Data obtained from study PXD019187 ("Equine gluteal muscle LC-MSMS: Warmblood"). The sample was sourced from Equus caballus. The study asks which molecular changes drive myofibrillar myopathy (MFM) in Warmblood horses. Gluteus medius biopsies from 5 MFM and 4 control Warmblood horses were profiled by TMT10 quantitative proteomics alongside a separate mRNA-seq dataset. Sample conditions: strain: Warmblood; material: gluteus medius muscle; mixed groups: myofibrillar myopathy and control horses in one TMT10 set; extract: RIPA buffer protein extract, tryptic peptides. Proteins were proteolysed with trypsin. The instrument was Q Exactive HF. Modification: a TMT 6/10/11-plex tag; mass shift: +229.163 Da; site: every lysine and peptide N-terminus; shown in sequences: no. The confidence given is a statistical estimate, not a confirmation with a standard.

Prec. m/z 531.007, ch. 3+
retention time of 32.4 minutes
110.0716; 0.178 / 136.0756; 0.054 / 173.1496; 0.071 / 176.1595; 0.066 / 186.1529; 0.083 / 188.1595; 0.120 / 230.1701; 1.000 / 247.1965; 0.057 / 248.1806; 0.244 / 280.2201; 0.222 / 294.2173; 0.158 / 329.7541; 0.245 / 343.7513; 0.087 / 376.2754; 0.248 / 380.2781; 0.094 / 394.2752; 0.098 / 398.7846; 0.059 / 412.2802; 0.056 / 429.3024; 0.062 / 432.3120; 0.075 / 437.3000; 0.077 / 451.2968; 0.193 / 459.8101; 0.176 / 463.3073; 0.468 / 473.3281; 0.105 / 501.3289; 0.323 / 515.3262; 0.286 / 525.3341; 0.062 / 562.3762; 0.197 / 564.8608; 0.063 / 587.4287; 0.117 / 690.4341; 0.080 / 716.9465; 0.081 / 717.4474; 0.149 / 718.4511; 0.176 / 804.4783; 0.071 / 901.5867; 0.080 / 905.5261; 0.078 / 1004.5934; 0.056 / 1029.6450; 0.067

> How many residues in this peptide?
The peptide is 8 residues long.

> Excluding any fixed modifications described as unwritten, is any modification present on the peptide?
None.

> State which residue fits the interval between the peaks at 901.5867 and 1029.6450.
Delta = 128.0583; match: glutamine (Q) (residue mass 128.0586).

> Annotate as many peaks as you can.
376.28: y1 +K | 463.31: y2 +S | 562.38: y3 +V | 690.43: y4 +Q | 804.48: y5 +N | 905.53: y6 +T | 1004.59: y7 +V | 587.43: b1 +K | 294.22: b1(2+) | 343.75: b2(2+) +V | 394.28: b3(2+) +T | 901.59: b4 +N | 451.30: b4(2+) | 1029.65: b5 +Q | 515.33: b5(2+) | 564.86: b6(2+) +V | 525.33: p-17(3+) | 230.17: cleaved tag

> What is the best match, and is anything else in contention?
KVTNQVSK, probability 98%

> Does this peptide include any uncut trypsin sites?
Cleavage did not occur after K1; the total is 1.

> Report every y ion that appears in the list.
y1, y2, y3, y4, y5, y6 and y7.

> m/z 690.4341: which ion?
m/z 690.4341 is y4: the last 4 residues (QVSK), charge 1+.